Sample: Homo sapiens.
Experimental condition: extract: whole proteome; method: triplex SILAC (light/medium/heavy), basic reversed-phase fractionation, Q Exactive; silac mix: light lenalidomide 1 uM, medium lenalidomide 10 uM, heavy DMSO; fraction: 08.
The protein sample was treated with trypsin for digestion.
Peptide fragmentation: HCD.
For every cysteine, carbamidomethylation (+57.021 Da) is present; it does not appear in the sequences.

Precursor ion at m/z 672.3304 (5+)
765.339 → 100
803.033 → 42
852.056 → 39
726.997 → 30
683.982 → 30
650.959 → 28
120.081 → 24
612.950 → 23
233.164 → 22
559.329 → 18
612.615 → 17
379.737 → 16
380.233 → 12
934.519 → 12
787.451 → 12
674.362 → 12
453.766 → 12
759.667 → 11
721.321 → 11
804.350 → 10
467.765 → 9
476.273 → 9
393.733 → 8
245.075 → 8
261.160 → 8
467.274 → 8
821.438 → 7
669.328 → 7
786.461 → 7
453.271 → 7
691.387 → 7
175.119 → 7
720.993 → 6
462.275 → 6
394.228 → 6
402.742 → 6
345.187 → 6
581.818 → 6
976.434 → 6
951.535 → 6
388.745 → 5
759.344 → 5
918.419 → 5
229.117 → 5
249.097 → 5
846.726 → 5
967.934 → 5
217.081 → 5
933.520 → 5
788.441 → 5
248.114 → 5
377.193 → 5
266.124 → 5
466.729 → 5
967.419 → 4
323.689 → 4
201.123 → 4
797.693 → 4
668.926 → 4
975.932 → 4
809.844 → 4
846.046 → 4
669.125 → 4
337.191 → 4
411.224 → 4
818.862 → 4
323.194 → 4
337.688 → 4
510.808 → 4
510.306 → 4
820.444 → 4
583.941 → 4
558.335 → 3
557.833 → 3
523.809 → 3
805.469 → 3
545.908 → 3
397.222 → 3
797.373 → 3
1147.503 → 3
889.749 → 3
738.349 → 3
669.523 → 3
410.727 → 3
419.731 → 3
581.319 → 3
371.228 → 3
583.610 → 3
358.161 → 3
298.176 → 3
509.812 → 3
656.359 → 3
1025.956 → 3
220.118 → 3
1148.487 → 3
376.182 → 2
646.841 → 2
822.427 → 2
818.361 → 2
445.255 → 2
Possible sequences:
1. QHKPSIIFIDEVDSLCGSRNENESEAARR (prob. 0.99)
Modifications: only the fixed ones
Molecular formula: C139H225N45O50S
Matched intensity: 71%
Bonds covered: 15 of 28
Measured neutral mass: 3356.616 Da
Residues the ladder does not order: Q1-H2, K3-I6, G17-E21, N22-E23, S24-R28
Marked peaks:
175.119	y1
345.187	y6(2+)
466.729	y8(2+)
738.349	y13(2+)
818.361	y14(2+)
545.908	y14(3+)
583.610	y15(3+)
918.419	y16(2+)
612.615	y16(3+)
975.932	y17(2+)
650.959	y17(3+)
683.982	y18(3+)
726.997	y19(3+)
1147.503	y20(2+)
765.339	y20(3+)
803.033	y21(3+)
852.056	y22(3+)
889.749	y23(3+)
266.124	b2
691.387	b6
402.742	b7(2+)
951.535	b8
476.273	b8(2+)
809.844	y14-NH3(2+)
967.419	y17-NH3(2+)
248.114	b2-H2O
249.097	b2-NH3
377.193	b3-NH3
674.362	b6-NH3
337.191	b6-H2O(2+)
786.461	b7-H2O
787.451	b7-NH3
393.733	b7-H2O(2+)
394.228	b7-NH3(2+)
933.520	b8-H2O
934.519	b8-NH3
523.809	b9-H2O(2+)
581.319	b10-H2O(2+)
581.818	b10-NH3(2+)
668.926	parent-NH3(5+)
201.123	internal-SI
217.081	internal-ES
229.117	internal-ID
233.164	internal-IF-CO
245.075	internal-DE
261.160	internal-IF
298.176	internal-PSI
358.161	internal-IDE
120.081	immonium F
583.941	y15(3+)+i
612.950	y16(3+)+i
669.125	parent-NH3(5+)+i
669.328	parent-NH3(5+)+2i
669.523	parent-NH3(5+)+3i
976.434	y17(2+)+i